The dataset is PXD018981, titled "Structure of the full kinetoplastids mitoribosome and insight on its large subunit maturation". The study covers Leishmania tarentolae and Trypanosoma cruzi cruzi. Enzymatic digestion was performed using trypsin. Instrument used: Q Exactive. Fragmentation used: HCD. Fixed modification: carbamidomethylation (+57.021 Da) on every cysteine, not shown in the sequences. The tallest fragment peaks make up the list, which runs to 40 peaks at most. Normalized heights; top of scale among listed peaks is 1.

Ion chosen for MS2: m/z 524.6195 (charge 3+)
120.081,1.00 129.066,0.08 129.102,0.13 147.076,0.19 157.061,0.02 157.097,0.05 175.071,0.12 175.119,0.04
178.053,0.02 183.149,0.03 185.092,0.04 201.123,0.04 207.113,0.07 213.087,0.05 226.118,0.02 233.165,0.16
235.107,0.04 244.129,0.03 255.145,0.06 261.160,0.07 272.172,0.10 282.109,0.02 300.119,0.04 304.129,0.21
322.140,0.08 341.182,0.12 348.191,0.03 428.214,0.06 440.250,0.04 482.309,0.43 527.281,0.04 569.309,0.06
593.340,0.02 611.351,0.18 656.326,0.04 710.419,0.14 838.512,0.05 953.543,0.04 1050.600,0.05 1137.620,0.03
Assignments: 120.081 immonium F | 147.076 a2 | 157.061 b2-H2O | 157.097 int. SP-CO | 175.071 b2 | 175.119 y1 | 185.092 int. SP | 201.123 int. LS | 207.113 int. SF-CO | 213.087 int. PD | 233.165 int. FL-CO | 235.107 int. SF | 244.129 int. DK | 255.145 y2-NH3 | 261.160 int. FL | 272.172 y2 | 282.109 int. SPD-H2O | 300.119 int. SPD | 304.129 b3-H2O | 322.140 b3 | 341.182 int. PDK | 348.191 int. SFL | 428.214 int. SPDK | 440.250 int. PDKV | 482.309 y4 | 593.340 y5-H2O | 611.351 y5 | 710.419 y6 | 838.512 y7 | 953.543 y8 | 1050.600 y9 | 1137.620 y10
Putative peptide: SSFLSPDKVEPLPR
Conf.: almost certain
Alternatives: none close
Theoretical neutral mass: 1570.8355 Da; Mass error: +0.7 ppm; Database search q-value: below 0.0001; Observed mass: 1570.837 Da; Order taken from the database: P11-L12